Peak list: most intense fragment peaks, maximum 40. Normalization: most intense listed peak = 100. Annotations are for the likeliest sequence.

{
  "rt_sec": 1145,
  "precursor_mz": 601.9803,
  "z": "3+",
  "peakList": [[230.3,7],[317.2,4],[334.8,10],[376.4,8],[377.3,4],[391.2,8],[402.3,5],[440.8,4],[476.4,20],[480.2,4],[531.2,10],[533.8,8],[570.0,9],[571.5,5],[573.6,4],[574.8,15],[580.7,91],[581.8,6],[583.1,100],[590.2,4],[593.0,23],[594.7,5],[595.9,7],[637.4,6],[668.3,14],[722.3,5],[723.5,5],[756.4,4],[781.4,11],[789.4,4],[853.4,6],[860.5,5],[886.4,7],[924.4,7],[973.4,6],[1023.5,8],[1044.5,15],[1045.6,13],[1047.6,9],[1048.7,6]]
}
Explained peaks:
* 402.3 = y3
* 531.2 = y4
* 668.3 = y5
* 334.8 = y5++
* 781.4 = y6
* 391.2 = y6++
* 440.8 = y7++
* 476.4 = y8++
* 533.8 = y9++
* 853.4 = b5
* 924.4 = b6
* 1023.5 = b7
Matches:
- (+229.16)-M(+15.99)PYTN(+0.98)AVIHEVQR, probability 0.95
Modified residues: a TMT 6/10/11-plex tag on the N-terminus, oxidation on M1 and deamidation on N5
Molecular formula: C76[13C]4H127N20[15N]O24S
Theoretical neutral mass: 1802.9188 Da
Precursor mass error: +0.1 ppm
Explained intensity: 23%
Cleavages seen: 7 of 12
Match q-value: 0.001
Precursor neutral mass: 1802.919 Da
Order not shown by the fragments: M1-T4, V11-R13

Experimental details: Material from Mus musculus was analysed. Sample details: material: liver; strain: Collaborative Cross inbred strains (mixed); mixed: 10 Collaborative Cross mice of both sexes plus pooled reference channel. Protease for the digest: trypsin. For these measurements the instrument was Orbitrap Fusion Lumos and fragmentation was done by CID. Fragment masses are of low resolution, good to about 0.5 m/z.